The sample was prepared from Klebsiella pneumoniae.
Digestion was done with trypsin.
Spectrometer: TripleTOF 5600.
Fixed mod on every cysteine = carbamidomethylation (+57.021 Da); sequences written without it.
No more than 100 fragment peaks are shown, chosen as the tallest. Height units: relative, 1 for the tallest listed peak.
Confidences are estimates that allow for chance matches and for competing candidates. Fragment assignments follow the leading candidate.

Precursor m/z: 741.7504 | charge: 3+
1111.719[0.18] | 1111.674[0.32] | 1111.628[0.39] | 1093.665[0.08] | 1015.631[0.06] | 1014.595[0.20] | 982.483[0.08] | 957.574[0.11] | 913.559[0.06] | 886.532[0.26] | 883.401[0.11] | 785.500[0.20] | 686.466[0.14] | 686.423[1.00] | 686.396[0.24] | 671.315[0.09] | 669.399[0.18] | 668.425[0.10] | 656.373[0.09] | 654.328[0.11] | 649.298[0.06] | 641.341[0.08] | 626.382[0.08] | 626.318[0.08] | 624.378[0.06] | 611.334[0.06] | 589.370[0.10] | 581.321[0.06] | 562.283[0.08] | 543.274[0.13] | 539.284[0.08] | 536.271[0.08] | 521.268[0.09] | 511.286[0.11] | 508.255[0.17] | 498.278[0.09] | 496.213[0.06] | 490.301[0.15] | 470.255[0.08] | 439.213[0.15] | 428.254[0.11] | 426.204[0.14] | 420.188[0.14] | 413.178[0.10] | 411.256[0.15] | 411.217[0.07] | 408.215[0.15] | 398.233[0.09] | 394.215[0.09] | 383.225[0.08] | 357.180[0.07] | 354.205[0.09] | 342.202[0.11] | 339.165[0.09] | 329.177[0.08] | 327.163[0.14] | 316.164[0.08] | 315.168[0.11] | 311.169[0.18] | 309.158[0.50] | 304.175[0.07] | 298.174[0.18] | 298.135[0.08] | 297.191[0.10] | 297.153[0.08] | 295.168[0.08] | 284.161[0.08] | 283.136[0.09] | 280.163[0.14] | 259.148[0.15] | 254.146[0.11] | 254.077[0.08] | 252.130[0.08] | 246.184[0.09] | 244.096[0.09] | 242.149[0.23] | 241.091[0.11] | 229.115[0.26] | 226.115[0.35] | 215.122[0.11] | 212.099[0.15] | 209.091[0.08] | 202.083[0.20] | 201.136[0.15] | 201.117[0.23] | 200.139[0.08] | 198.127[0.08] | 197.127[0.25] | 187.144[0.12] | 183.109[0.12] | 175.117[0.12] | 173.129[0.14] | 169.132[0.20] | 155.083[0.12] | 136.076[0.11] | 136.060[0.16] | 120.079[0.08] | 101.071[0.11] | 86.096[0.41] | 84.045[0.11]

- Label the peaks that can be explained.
  imm. Q-NH3 84.045 | imm. L/I 86.096 | imm. Q 101.071 | y1 175.117 | b2 229.115 | internal ISN-H2O 297.153 | internal TVP 298.174 | internal ISN 315.168 | b3 342.202 | b4-H2O 411.217 | y4 490.301 | b5 543.274 | y5 589.370 | b6 656.373 | y6-NH3 669.399 | y6 686.423 | y7 785.500 | y8 886.532 | y9 957.574 | y10 1014.595 | y11 1111.628

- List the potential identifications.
  IDISNLQSLQPGATVPVTLTR
Probability: 99%

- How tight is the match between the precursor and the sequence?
  The theoretical m/z is 741.7496, which gives an error of +1.0 ppm.

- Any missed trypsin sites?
  No.

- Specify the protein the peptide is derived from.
  Aconitate hydratase (acnA, A0A486SD56), residues 835 to 855; it is shared, with other genes numbering 3.